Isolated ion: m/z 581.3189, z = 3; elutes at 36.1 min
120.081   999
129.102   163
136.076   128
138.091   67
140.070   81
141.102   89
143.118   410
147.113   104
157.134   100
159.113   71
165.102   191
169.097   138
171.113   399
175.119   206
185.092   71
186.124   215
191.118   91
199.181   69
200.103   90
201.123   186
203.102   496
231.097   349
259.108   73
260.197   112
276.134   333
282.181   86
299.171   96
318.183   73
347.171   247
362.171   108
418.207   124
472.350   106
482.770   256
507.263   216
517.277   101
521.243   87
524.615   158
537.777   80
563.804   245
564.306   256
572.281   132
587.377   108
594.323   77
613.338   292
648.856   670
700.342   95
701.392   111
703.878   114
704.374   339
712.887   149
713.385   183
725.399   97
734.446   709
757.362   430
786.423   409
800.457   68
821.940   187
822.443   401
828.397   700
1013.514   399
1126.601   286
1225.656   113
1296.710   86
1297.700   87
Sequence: VAFQAVIK[Carbamidomethyl]AGQYAYR (strong)
PTMs: carbamidomethylation on K8
Theoretical neutral mass: 1740.9311 Da
Mass error: +2.1 ppm
Bond coverage: 12 of 14
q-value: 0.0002
Order not shown by the fragments: Y12-Y14
Fragment assignments: 120.08 = imm. F; 136.08 = imm. Y; 143.12 = a2; 171.11 = b2; 175.12 = y1; 200.10 = internal QA; 276.13 = internal FQ; 299.17 = internal QAV; 318.18 = b3; 347.17 = internal AFQ; 418.21 = internal AFQA; 507.26 = y8²⁺; 517.28 = b5; 524.62 = y13³⁺; 563.80 = y9²⁺; 564.31 = y9²⁺+i; 572.28 = y4; 613.34 = y10²⁺; 648.86 = y11²⁺; 700.34 = y5; 704.37 = y12-NH3²⁺; 712.89 = y12²⁺; 713.39 = y12²⁺+i; 757.36 = y6; 786.42 = y13²⁺; 821.94 = y14²⁺; 828.40 = y7; 1013.51 = y8; 1126.60 = y9; 1296.71 = y11

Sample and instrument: Recorded for this sample: method: data-dependent acquisition. The sample was digested using trypsin. Fragmentation by HCD.